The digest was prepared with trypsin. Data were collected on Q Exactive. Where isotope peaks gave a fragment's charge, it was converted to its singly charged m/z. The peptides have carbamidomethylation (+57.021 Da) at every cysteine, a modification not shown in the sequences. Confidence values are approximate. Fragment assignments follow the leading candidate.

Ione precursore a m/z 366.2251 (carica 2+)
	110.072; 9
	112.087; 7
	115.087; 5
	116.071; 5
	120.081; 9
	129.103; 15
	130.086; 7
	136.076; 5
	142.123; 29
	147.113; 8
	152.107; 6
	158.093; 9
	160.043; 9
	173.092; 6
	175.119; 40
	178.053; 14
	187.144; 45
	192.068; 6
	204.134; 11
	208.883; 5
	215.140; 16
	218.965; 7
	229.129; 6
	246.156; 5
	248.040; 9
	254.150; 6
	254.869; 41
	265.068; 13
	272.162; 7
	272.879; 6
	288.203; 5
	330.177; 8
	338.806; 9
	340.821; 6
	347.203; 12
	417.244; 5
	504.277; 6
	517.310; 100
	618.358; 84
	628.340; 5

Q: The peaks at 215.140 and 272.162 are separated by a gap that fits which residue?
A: The peaks are 57.022 apart, matching glycine (G) with residue mass 57.021.

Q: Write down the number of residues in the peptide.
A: 7 residues.

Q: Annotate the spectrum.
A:
| m/z | ion |
|---|---|
| 175.119 | y1 |
| 246.156 | y2 |
| 347.203 | y3 |
| 517.310 | y5 |
| 618.358 | y6 |
| 215.140 | b2 |
| 272.162 | b3 |
| 158.093 | y1-NH3 |
| 229.129 | y2-NH3 |
| 330.177 | y3-NH3 |
| 254.150 | b3-H2O |
| 187.144 | a2 |
| 173.092 | internal TA |
| 112.087 | imm(R-NH3) |

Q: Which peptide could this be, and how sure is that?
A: ITGLTAR [99%]

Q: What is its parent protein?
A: Small ribosomal subunit protein bS18 (rpsR, Q31P66), residues 40 to 46.

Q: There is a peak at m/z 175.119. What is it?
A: The peak at m/z 175.119 is y1: the last residue (R), charge 1+.

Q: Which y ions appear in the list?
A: y1, y2, y3, y5 and y6.